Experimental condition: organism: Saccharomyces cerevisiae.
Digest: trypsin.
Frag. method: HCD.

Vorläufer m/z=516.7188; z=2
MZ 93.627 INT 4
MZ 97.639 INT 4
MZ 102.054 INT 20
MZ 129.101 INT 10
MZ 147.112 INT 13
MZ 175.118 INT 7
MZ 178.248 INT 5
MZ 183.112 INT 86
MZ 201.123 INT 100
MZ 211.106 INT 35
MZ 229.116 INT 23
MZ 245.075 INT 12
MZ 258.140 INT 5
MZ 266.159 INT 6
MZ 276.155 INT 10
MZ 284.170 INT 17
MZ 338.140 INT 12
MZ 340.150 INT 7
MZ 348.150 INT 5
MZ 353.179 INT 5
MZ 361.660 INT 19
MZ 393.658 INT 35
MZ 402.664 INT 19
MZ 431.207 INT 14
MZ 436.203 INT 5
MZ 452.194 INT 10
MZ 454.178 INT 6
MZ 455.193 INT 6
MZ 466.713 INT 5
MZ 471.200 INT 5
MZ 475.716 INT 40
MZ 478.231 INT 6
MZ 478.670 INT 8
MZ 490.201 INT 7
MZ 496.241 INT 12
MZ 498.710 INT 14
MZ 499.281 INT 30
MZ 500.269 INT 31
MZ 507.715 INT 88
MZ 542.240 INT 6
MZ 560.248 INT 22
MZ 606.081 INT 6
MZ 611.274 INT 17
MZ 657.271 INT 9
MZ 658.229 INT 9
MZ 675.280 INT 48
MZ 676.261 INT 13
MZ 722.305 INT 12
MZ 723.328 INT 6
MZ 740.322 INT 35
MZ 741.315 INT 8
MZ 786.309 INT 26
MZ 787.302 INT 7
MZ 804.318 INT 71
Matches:
1. EVEDEM(ox)HK, 0.99
Modifications: oxidation on M6
Monoisotopic mass: 1031.4230 Da
Precursor error: +0.1 ppm
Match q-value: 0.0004
Observed mass: 1031.423 Da
Annotated peaks: 147.112 = y1 | 284.170 = y2 | 431.207 = y3 | 560.248 = y4 | 675.280 = y5 | 338.140 = y5^2 | 804.318 = y6 | 402.664 = y6^2 | 452.194 = y7^2 | 229.116 = b2 | 129.101 = y1-H2O | 266.159 = y2-H2O | 542.240 = y4-H2O | 611.274 = y5-CH4SO | 657.271 = y5-H2O | 740.322 = y6-CH4SO | 786.309 = y6-H2O | 787.302 = y6-NH3 | 393.658 = y6-H2O^2 | 211.106 = b2-H2O | 340.150 = b3-H2O | 102.054 = a1 | 201.123 = a2 | 507.715 = precursor-H2O^2 | 245.075 = int(ED)